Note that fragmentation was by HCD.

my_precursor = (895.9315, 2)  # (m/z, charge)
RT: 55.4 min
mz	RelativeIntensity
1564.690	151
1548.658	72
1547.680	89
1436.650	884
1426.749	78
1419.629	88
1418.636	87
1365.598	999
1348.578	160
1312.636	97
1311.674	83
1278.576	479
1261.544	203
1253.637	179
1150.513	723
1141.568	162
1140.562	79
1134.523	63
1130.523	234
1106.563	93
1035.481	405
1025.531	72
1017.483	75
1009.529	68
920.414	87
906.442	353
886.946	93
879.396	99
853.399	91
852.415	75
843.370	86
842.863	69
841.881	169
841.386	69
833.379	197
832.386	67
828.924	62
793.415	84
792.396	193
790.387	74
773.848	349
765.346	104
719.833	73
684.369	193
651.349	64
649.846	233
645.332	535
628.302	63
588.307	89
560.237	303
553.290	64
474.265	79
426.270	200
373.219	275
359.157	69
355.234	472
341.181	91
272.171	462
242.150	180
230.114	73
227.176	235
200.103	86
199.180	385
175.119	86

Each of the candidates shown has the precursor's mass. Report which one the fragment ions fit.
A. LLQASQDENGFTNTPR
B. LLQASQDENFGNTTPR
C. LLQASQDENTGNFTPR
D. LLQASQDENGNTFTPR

B, sequence LLQASQDENFGNTTPR.

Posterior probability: 90%
Interpreted peaks:
  175.119 y1
  272.171 y2
  373.219 y3
  474.265 y4
  588.307 y5
  645.332 y6
  792.396 y7
  906.442 y8
  1035.481 y9
  1150.513 y10
  1278.576 y11
  1365.598 y12
  1436.650 y13
  1564.690 y14
  227.176 b2
  355.234 b3
  426.270 b4
  1418.636 b13
  628.302 y6-NH3
  1017.483 y9-H2O
  1261.544 y11-NH3
  1348.578 y12-NH3
  1419.629 y13-NH3
  1547.680 y14-NH3
  773.848 y14-H2O^2
  199.180 a2
  200.103 internal QA
  242.150 internal LQ